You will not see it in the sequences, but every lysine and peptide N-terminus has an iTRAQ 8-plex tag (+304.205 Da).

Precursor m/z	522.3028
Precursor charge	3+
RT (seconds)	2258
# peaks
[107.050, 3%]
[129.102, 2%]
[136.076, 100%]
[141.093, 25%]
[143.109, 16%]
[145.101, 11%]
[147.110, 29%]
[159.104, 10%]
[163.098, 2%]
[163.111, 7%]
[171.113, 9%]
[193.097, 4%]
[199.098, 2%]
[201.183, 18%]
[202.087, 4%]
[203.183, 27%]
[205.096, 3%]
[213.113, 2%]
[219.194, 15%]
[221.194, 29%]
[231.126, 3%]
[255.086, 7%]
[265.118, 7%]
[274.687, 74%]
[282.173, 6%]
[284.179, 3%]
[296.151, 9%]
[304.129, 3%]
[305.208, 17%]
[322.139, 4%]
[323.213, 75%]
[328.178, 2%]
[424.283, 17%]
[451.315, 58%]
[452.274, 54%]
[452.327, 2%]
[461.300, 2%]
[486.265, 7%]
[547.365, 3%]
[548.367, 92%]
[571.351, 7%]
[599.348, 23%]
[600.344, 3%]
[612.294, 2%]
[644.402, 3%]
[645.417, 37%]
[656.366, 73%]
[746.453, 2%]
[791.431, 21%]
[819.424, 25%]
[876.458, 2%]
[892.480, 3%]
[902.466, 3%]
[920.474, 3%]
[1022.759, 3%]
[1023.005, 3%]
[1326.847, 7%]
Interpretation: FFGYTPPK [high, 99%]
Chemical formula: C63[13C]14H113N15[15N]2O17
Mass error: -2.9 ppm
Intensity explained: 71%
Bonds covered: 7 of 7
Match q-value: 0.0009
Order not fixed by the main ion series: none
Fragment ions: 136.08 (immonium Y); 205.10 (FG internal); 265.12 (YT internal); 274.69 (y2^2+); 304.13 (GYT-H2O internal); 305.21 (cleaved tag); 322.14 (GYT internal); 323.21 (y3^2+); 424.28 (a1); 451.32 (y1); 452.27 (b1); 548.37 (y2); 571.35 (a2); 599.35 (b2); 645.42 (y3); 656.37 (b3); 791.43 (a4); 819.42 (b4); 892.48 (a5); 902.47 (b5-H2O); 920.47 (b5)

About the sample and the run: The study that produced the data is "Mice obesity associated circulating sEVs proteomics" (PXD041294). Enzymatic digestion was performed using trypsin. Instrument | Q Exactive.